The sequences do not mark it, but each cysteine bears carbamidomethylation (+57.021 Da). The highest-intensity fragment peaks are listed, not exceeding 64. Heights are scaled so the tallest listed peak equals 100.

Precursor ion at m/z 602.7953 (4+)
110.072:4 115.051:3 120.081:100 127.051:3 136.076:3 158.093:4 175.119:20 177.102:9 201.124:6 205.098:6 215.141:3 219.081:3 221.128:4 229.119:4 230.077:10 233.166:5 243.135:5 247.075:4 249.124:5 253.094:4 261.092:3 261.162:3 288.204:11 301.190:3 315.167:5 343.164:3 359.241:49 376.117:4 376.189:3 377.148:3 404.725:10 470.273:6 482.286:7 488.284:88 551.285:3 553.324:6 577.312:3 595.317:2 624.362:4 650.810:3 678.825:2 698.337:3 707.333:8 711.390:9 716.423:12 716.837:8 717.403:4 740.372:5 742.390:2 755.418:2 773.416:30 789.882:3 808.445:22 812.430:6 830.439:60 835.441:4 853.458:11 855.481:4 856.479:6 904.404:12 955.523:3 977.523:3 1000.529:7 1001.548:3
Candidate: HDKLTFIDMEGSGFGGDLEALR
How sure: 99%
Elemental formula: C105H162N28O35S
Monoisotopic mass: 2407.1478 Da
Mass error: +1.8 ppm
Matched intensity: 78%
Organism: Homo sapiens
Precursor neutral mass: 2407.152 Da
Explained peaks: immonium H 110.072 | int. GG 115.051 | immonium F 120.081 | b(2)++ 127.051 | y(1)-NH3 158.093 | y(1) 175.119 | int. GF-CO 177.102 | int. ID-CO 201.124 | int. GF 205.098 | int. LT 215.141 | int. DM-CO 219.081 | int. TF-CO 221.128 | int. ID 229.119 | int. GGD 230.077 | int. FI-CO 233.166 | int. LE 243.135 | int. DM 247.075 | int. TF 249.124 | b(2) 253.094 | int. ME 261.092 | int. FI 261.162 | y(2) 288.204 | y(5)++ 301.190 | int. GGDL 343.164 | y(3) 359.241 | int. DME 376.117 | int. FID 376.189 | int. FGGD 377.148 | y(4)-H2O 470.273 | y(4) 488.284 | b(5)-H2O 577.312 | b(5) 595.317 | b(12)-H2O++ 678.825 | b(13)-H2O++ 707.333 | b(6) 742.390 | y(7) 773.416 | y(8)-H2O 812.430 | y(8) 830.439 | b(7) 855.481 | b(17)++ 904.404

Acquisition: The origin of the sample is Homo sapiens. The sample was digested using trypsin. Fragmented by HCD.